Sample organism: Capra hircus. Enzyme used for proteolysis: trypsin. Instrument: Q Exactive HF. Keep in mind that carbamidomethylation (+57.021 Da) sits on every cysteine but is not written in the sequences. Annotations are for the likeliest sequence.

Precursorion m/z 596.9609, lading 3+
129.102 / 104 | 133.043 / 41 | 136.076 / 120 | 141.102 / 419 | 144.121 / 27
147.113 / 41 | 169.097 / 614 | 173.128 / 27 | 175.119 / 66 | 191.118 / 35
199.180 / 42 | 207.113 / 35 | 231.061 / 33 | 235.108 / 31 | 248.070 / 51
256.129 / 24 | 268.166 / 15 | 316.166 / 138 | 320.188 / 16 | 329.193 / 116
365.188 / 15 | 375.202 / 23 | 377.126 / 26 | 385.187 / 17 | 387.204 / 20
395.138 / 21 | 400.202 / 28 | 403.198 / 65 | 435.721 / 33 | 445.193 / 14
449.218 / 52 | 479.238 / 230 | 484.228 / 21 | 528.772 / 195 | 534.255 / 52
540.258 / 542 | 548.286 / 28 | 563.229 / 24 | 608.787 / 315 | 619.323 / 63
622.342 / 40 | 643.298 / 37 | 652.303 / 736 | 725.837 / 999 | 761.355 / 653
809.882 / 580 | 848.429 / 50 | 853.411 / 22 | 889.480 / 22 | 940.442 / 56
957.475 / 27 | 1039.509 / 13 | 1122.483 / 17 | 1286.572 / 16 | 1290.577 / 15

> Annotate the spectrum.
imm(C(cam))	133.043
internal PA-CO	141.102
internal PA	169.097
y1	175.119
internal FS-CO	207.113
internal FS	235.108
internal SC	248.070
b3	268.166
internal PAF	316.166
y6++	320.188
y3	329.193
internal FSC-H2O	377.126
internal FSC	395.138
y7++	400.202
internal PAFS	403.198
y8++	435.721
y9++	479.238
y10++	528.772
y15+++	540.258
internal PAFSC	563.229
y11++	608.787
y6-NH3	622.342
y12-H2O++	643.298
y12++	652.303
y13++	725.837
y14++	761.355
y15++	809.882
y8-NH3	853.411
y9-NH3	940.442
y9	957.475
y10-NH3	1039.509
b13-H2O	1286.572

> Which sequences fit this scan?
1. AVPAFSCVSACGPRPGR, confident